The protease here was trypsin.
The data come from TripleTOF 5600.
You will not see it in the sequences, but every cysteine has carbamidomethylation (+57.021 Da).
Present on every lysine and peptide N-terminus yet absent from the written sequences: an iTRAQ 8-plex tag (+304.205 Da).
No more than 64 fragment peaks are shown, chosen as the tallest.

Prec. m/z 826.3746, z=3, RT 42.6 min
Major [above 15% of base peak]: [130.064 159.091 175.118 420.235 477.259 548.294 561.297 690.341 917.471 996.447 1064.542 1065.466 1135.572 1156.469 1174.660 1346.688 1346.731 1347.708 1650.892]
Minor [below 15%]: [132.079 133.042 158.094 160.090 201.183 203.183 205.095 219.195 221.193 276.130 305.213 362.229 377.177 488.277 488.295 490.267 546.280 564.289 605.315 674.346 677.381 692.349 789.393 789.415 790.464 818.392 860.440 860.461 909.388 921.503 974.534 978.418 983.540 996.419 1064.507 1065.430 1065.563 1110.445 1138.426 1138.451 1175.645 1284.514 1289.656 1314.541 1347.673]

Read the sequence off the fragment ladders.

The precursor at m/z 826.3746 with charge 3+ has a neutral mass of 2476.102 Da.

The y series is read from the C-terminus and starts from water plus a proton (19.018):
y1 175.118: +156.100 = R
y3 377.177: +202.059 = a gap that fits A + M, or D + S (order open)
y4 490.267: +113.090 = L/I
y5 561.297: +71.030 = A
y6 690.341: +129.044 = E
y7 789.415: +99.074 = V
y8 860.440: +71.025 = A
y9 917.471: +57.031 = G
y10 1064.542: +147.071 = F
y11 1135.572: +71.030 = A
Subtracting the last y ion from MH+: 1341.54 = a stretch of undetermined residues

b-ion series, N-terminus onward, starting at 1.007 (a proton):
b1 420.235: +419.228 = D with the terminal +304.21
b2 548.294: +128.059 = Q
b3 605.315: +57.021 = G
b4 692.349: +87.034 = S
b6 909.388: +217.039 = a gap that fits C(+57.02) + G (order open)
b8 1156.469: +247.081 = a gap that fits C(+57.02) + S (order open)

b 1156.469 plus y 1135.572 differs from the neutral mass plus two protons by 186.08 = W

The steps fix DQGS{217.039}{247.081}WAFGAVEAL{202.059}R, where a mass stands for residues that they leave open. L is written for L/I.

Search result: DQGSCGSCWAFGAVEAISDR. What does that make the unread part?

217.039: C[Carbamidomethyl]G, 217.052 by calculation
247.081: SC[Carbamidomethyl], 247.063 by calculation
202.059: SD, 202.059 by calculation
Whole peptide: calculated 2476.105 Da, measured 2476.102.

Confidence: near certain, 99%
Explained peaks:
  133.042 C(cam) immonium
  158.094 y1-NH3+
  159.091 W immonium
  175.118 y1+
  205.095 internal-FG
  305.213 tag ion
  377.177 y3+
  420.235 b1+
  490.267 y4+
  548.294 b2+
  561.297 y5+
  605.315 b3+
  674.346 b4-H2O+
  690.341 y6+
  692.349 b4+
  789.415 y7+
  860.440 y8+
  909.388 b6+
  917.471 y9+
  978.418 b7-H2O+
  996.447 b7+
  1064.542 y10+
  1135.572 y11+
  1138.451 b8-H2O+
  1156.469 b8+